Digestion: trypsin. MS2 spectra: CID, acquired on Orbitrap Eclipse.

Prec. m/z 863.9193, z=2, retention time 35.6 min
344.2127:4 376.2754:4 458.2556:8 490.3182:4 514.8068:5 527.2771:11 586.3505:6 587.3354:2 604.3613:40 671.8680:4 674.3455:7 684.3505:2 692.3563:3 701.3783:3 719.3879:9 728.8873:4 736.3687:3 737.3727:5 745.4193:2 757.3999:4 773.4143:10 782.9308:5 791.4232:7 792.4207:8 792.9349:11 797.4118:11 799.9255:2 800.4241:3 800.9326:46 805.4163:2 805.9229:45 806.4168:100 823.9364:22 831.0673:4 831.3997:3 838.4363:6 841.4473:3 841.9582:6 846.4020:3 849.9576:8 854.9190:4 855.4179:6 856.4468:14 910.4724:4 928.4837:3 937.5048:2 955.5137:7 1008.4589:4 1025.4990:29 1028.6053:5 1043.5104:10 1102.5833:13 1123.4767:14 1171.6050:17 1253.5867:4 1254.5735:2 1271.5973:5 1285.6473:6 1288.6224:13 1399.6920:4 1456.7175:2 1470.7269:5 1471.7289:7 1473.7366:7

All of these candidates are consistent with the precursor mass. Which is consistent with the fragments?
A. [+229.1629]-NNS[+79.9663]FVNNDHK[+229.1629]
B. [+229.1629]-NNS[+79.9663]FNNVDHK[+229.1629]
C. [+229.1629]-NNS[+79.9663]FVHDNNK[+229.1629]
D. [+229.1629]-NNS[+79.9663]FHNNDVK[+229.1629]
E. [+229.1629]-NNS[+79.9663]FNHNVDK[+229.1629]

Choice C ([+229.1629]-NNS[+79.9663]FVHDNNK[+229.1629]). b and y ions matched to peaks: 6 for A, 5 for B, 10 for C, 5 for D and 5 for E.

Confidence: near certain, 99%
What each peak is:
y1+	376.2754
y2+	490.3182
y3+	604.3613
y4+	719.3879
y5+	856.4468
y6+	955.5137
y7+	1102.5833
b1+	344.2127
b2+	458.2556
b7+	1123.4767
y3-H2O+	586.3505
y3-NH3+	587.3354
y4-H2O+	701.3783
y5-H2O+	838.4363
y6-H2O+	937.5048
y8-H3PO4+	1171.6050
y9-H3PO4+	1285.6473
b3-H3PO4+	527.2771
b4-H3PO4+	674.3455
b5-H3PO4+	773.4143
b6-H3PO4+	910.4724
b7-H3PO4+	1025.4990
b9-H3PO4+	1253.5867
precursor-H2O++	854.9190
precursor-H2O++ M+1	855.4179